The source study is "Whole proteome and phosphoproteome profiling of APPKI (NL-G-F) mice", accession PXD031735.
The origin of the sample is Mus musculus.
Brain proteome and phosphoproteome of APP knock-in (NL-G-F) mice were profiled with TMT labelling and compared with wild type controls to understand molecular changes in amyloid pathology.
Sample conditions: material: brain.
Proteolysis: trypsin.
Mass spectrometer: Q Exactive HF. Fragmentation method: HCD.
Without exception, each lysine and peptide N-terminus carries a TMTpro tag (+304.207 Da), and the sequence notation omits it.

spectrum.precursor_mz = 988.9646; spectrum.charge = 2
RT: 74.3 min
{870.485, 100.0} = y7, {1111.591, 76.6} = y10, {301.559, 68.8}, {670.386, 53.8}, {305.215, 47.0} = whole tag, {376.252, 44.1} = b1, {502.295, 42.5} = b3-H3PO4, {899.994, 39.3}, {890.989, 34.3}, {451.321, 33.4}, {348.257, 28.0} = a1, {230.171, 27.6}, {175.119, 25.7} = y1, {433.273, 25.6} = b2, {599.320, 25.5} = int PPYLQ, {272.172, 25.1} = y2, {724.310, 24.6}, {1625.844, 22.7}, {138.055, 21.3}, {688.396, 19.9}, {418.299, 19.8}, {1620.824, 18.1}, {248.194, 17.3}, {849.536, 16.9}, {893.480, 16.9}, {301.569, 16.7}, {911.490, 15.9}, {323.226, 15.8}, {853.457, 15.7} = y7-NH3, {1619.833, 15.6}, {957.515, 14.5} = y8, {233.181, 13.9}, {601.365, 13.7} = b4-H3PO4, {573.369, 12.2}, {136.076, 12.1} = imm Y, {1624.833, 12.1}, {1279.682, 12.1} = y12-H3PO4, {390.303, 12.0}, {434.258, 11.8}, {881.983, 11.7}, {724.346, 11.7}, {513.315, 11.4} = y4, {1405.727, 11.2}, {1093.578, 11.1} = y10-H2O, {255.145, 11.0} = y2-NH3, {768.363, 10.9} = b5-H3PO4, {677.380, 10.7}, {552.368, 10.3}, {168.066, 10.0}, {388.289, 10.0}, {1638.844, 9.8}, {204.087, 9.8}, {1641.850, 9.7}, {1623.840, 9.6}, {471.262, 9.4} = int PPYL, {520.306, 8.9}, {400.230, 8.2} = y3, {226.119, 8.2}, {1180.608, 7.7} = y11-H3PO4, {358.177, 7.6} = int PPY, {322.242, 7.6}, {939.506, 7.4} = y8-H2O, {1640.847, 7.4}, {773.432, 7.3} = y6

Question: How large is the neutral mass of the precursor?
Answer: 1975.915 Da, which is the difference m/z − 1.00728 multiplied by 2.

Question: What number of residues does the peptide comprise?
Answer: 15 residues.

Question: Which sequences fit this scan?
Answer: AGS[+79.9663]VS[+79.9663]PGSPPYLQPR [90%]; or AGS[+79.9663]VSPGS[+79.9663]PPYLQPR [5%]

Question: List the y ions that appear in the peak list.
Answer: y1, y2, y3, y4, y6, y7, y8 and y10.

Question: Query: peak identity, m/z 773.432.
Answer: You are looking at y6 at m/z 773.432, which corresponds to the last 6 residues (PYLQPR), charge 1+.

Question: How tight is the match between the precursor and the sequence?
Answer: The deviation from the calculated m/z of 988.9638 is +0.8 ppm.

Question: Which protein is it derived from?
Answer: Tensin-2 (Tns2, Q8CGB6), residues 828 to 842.